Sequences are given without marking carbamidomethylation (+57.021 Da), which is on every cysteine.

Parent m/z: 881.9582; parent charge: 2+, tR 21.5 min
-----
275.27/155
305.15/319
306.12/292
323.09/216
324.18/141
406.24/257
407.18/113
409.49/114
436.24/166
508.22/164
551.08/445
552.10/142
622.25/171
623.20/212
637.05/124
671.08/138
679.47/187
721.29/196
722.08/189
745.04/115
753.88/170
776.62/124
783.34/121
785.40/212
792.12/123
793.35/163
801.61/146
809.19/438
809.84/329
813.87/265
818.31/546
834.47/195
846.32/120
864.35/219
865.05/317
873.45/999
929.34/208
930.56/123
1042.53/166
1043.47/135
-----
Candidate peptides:
* HGQLDAVIHRDDMKK [high, 99%]
Calculated monoisotopic mass: 1761.8944 Da
Matched intensity: 38%
Bonds covered: 9 of 14
Measured neutral mass: 1761.902 Da
Interpreted peaks:
-----
275.27/155 = y2
305.15/319 = b3-18
306.12/292 = n/a
323.09/216 = b3
324.18/141 = n/a
406.24/257 = y3
407.18/113 = n/a
409.49/114 = n/a
436.24/166 = b4
508.22/164 = n/a
551.08/445 = b5
552.10/142 = b5 13C
622.25/171 = b6
623.20/212 = n/a
637.05/124 = n/a
671.08/138 = n/a
679.47/187 = b12(2+)
721.29/196 = b7
722.08/189 = n/a
745.04/115 = n/a
753.88/170 = n/a
776.62/124 = n/a
783.34/121 = n/a
785.40/212 = n/a
792.12/123 = n/a
793.35/163 = n/a
801.61/146 = n/a
809.19/438 = b14(2+)
809.84/329 = n/a
813.87/265 = n/a
818.31/546 = n/a
834.47/195 = b8
846.32/120 = n/a
864.35/219 = n/a
865.05/317 = n/a
873.45/999 = n/a
929.34/208 = y7
930.56/123 = n/a
1042.53/166 = y8
1043.47/135 = y8 13C
-----

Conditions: organism=Bacillus subtilis subsp. subtilis NCIB 3610 = ATCC 6051 = DSM 10. Conditions of this sample: strain: NCIB 3610; material: pellicle biofilm cells; time: 32 h. Proteins were proteolysed with trypsin. Ion dissociation was performed by HCD. MS2 resolution: low (0.5 m/z tolerance).